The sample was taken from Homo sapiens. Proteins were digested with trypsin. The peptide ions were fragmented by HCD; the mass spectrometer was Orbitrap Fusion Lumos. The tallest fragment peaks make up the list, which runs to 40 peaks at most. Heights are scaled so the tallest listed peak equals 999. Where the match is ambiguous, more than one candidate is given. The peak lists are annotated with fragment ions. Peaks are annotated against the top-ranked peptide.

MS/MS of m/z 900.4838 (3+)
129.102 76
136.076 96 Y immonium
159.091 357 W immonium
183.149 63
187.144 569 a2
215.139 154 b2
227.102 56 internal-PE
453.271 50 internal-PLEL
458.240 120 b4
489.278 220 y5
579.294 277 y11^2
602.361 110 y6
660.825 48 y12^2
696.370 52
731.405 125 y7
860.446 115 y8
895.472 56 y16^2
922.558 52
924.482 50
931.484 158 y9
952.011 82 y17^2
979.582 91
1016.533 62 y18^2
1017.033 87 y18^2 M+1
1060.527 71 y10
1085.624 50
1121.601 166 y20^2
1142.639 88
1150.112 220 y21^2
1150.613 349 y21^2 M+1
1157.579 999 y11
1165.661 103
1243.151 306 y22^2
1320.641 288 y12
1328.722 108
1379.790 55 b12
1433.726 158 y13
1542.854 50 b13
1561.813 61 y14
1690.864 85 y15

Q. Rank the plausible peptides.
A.
  TIWGPLELVEKLYPEAEEIGASVR (confident)

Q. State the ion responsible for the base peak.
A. At m/z 1157.579 the ion is y11, which denotes the last 11 residues (PEAEEIGASVR), charge 1+.

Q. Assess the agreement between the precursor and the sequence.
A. The theoretical value, m/z 900.4812, yields a relative error of +2.9 ppm.

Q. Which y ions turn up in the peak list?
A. y5, y6, y7, y8, y9, y10, y11, y12, y13, y14, y15, y16, y17, y18, y20, y21 and y22.

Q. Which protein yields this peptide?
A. RUN and FYVE domain-containing protein 2 (RUFY2, Q8WXA3), residues 70 to 93.